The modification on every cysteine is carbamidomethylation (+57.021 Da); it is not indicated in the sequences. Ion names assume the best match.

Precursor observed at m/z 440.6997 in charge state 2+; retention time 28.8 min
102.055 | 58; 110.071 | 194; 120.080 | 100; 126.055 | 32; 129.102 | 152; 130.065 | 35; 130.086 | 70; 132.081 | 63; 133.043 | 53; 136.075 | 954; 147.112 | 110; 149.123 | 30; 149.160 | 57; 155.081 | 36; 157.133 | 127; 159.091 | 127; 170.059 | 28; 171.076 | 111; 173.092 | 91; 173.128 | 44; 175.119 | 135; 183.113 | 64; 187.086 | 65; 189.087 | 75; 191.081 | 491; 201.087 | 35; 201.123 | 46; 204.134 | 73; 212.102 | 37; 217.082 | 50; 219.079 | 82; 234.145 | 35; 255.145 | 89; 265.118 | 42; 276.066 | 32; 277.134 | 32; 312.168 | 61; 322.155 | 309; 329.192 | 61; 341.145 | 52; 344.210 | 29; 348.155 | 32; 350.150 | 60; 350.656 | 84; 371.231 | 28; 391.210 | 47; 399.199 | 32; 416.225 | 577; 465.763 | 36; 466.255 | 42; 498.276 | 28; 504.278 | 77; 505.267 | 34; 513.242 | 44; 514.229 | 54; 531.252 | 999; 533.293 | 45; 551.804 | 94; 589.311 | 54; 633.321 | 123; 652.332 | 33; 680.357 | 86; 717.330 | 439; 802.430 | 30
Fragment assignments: 175.119: y1 +R | 329.192: y3 +GP | 416.225: y4 +S | 531.252: y5 +D | 717.330: y6 +W | 350.150: b2 +YW | 255.145: y2-NH3 | 312.168: y3-NH3 | 399.199: y4-NH3 | 513.242: y5-H2O | 514.229: y5-NH3 | 350.656: y6-NH3^2 | 322.155: a2 | 155.081: int. GP | 136.075: imm. Y | 159.091: imm. W
Suggested sequence: YWDSGPR 99%
Intensity explained: 55%; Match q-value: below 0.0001; Protein: Retinal-specific phospholipid-transporting ATPase ABCA4 (ABCA4, P78363); Position in protein: 588-594; Observed mass: 879.385 Da; Order not fixed by the main ion series: G5-P6

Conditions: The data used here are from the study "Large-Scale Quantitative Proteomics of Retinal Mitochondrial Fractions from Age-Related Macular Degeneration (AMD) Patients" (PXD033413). The biological material was derived from Homo sapiens. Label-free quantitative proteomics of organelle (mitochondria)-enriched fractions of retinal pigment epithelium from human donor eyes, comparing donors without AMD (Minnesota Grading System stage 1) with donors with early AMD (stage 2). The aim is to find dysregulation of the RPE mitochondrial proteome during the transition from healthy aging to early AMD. Conditions of this sample: material: retinal pigment epithelium, organelle-enriched fraction; clinical group: early AMD (Minnesota Grading System stage 2). The proteins had been digested by trypsin. The data come from Orbitrap Fusion Lumos.